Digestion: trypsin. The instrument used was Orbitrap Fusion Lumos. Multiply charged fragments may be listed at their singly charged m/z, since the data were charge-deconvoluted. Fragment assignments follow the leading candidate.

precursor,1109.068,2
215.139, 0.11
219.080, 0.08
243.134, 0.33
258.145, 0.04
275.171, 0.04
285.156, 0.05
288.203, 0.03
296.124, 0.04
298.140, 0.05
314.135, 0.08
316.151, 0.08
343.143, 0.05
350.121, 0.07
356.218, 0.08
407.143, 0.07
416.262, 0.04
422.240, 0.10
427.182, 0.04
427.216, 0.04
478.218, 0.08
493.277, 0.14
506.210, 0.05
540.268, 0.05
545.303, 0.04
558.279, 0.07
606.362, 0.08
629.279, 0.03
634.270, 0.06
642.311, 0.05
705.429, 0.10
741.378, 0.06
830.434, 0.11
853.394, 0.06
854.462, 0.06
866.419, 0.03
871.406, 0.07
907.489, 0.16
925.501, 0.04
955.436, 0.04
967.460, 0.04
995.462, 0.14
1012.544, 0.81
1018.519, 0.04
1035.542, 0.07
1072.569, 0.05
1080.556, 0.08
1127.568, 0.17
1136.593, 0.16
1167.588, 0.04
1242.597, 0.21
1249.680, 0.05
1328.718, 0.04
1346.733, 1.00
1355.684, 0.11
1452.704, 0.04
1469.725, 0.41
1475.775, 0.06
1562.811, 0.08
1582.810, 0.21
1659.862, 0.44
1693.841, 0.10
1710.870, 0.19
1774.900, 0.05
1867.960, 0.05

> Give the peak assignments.
y12 1346.733
y15 1659.862
b2 243.134
y10 1136.593
y8 907.489
y4 493.277
a2 215.139
y15++ 830.434
y6 705.429
y3 422.240
int LSD 316.151
int PSE 314.135
y5 606.362
y14 1562.811
b3 356.218
y9 1035.542
b8 871.406
b5 558.279
y13 1475.775
b8-H2O 853.394
int PLTQSD 642.311
b5-H2O 540.268
int LSD-H2O 298.140
y16 1774.900
y11 1249.680
int PSE-H2O 296.124
y2 275.171
y9-NH3 1018.519
y12-H2O 1328.718
y2-NH3 258.145
int SEPL 427.216

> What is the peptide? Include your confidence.
LELSDPSEPLTQSDVIAFQK (very strong)